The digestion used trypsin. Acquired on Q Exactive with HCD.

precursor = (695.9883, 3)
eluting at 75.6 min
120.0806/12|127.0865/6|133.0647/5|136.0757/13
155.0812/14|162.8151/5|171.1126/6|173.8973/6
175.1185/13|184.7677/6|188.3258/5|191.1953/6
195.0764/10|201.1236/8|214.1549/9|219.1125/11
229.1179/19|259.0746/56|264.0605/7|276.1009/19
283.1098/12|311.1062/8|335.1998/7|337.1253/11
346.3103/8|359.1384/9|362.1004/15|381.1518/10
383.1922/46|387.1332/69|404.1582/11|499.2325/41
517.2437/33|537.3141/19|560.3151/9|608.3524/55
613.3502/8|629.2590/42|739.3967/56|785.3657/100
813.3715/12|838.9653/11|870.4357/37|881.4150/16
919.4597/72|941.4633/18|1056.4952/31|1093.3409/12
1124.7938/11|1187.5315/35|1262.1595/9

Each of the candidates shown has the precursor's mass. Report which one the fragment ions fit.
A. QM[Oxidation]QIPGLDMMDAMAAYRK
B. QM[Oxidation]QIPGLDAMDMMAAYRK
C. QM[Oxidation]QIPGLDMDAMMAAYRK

C; QM[Oxidation]QIPGLDMDAMMAAYRK.

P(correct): 90%
Explained peaks: internal PG-CO (127.0865), immonium Y (136.0757), internal PG (155.0812), internal GL (171.1126), internal LD-CO (201.1236), internal LD (229.1179), b2-NH3 (259.0746), b2 (276.1009), internal DMD (362.1004), internal PGLD (383.1922), b3-NH3 (387.1332), b3 (404.1582), b4-H2O (499.2325), b4 (517.2437), y4 (537.3141), y5 (608.3524), internal PGLDMD (629.2590), y6 (739.3967), y14++ (785.3657), y7 (870.4357), b8-H2O (881.4150), y8 (941.4633), y9 (1056.4952), y10 (1187.5315)